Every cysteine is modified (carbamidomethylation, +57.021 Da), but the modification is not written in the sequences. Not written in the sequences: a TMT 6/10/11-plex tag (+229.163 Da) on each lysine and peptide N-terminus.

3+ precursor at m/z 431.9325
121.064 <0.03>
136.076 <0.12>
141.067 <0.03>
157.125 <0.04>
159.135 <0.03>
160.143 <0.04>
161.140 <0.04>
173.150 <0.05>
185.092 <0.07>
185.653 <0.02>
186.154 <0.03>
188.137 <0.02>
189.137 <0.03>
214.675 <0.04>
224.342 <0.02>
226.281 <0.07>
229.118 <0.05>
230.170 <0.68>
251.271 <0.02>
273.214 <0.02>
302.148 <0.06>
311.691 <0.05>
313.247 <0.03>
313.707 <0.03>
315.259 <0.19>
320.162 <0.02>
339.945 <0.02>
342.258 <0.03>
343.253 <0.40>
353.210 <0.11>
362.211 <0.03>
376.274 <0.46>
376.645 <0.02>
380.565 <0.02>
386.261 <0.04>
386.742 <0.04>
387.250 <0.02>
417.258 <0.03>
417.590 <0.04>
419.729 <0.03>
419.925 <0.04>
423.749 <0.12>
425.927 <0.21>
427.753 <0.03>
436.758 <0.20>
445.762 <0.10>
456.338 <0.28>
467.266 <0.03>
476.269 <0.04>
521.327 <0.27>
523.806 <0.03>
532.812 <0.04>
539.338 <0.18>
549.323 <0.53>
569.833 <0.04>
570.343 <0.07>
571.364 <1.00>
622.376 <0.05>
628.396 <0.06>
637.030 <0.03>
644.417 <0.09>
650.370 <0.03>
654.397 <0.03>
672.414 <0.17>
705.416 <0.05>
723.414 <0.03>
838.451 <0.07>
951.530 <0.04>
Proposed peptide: LLDM[Oxidation]LSK
Confidence: probable
Modified residues: oxidation on M4; Chemical formula: C52[13C]8H106N10[15N]2O16S; Monoisotopic mass: 1292.7780 Da; Precursor mass error: -1.8 ppm; Bond coverage: 4 of 6; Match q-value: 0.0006; Order not fixed by the main ion series: M4-S6
Ions assigned: 229.118 internal LD, 230.170 tag ion, 315.259 a1, 343.253 b1, 353.210 y4-H2O^2, 362.211 y4^2, 376.274 y1, 419.729 y5^2, 425.927 prec-H2O^3, 456.338 b2, 467.266 y6-H2O^2, 476.269 y6^2, 571.364 b3, 654.397 b4-CH4SO, 705.416 y4-H2O, 723.414 y4, 838.451 y5, 951.530 y6

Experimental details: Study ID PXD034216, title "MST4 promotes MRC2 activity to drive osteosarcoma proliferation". Derived from Homo sapiens. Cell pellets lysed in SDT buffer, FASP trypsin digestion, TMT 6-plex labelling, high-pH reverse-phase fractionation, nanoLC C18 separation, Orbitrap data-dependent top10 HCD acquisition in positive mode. The sample: strain: SaOS-2; material: osteosarcoma cells; tmt mix: MST4 overexpression and empty vector control, three replicates each. Proteolytic enzyme: trypsin. Acquisition details: instrument Orbitrap Fusion, fragmentation HCD.